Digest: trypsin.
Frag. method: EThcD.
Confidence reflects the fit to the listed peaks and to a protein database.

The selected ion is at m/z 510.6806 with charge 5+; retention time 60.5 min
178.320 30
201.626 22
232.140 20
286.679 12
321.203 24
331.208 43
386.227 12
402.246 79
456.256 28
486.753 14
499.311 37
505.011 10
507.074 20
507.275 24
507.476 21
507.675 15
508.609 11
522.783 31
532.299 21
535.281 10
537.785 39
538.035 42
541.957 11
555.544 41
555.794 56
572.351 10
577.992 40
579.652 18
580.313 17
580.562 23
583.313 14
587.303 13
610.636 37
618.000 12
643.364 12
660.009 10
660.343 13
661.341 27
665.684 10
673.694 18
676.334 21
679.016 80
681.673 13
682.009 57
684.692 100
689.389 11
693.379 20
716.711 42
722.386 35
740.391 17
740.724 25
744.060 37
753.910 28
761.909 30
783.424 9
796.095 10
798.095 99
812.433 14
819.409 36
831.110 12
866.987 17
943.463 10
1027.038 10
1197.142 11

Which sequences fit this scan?
- FRNPETGKPELVHTLNGSGLAVGR (0.90)

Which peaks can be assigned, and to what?
201.626 y4 2+, 232.140 y2, 286.679 y6 2+, 321.203 c2, 331.208 y3, 386.227 z4, 402.246 y4, 499.311 z5, 507.074 p-H2O 5+, 507.275 p-NH3 5+, 507.476 p-NH3 5+ isotope, 507.675 p-NH3 5+ 2nd isotope, 522.783 c9 2+, 532.299 c4, 541.957 c14 3+, 572.351 y6, 577.992 z17 3+, 579.652 c15 3+, 583.313 z12 2+, 587.303 c10 2+, 643.364 z7, 660.009 b18 3+, 660.343 b18 3+ isotope, 661.341 c5, 665.684 c18 3+, 673.694 z20 3+, 679.016 b19 3+, 684.692 c19 3+, 689.389 z14 2+, 693.379 c12 2+, 716.711 b20 3+, 722.386 c20 3+, 740.391 b21 3+, 740.724 b21 3+ isotope, 744.060 z22 3+, 753.910 z15 2+, 796.095 z23 3+, 798.095 c23 3+, 812.433 c14 2+, 819.409 c7

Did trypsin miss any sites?
1, C-terminal to R2.

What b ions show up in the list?
b18, b19, b20 and b21.

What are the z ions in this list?
z4, z5, z7, z12, z14, z15, z17, z20, z22 and z23.

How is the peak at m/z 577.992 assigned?
That's z17 3+ at m/z 577.992, in other words the last 17 residues (KPELVHTLNGSGLAVGR), charge 3+.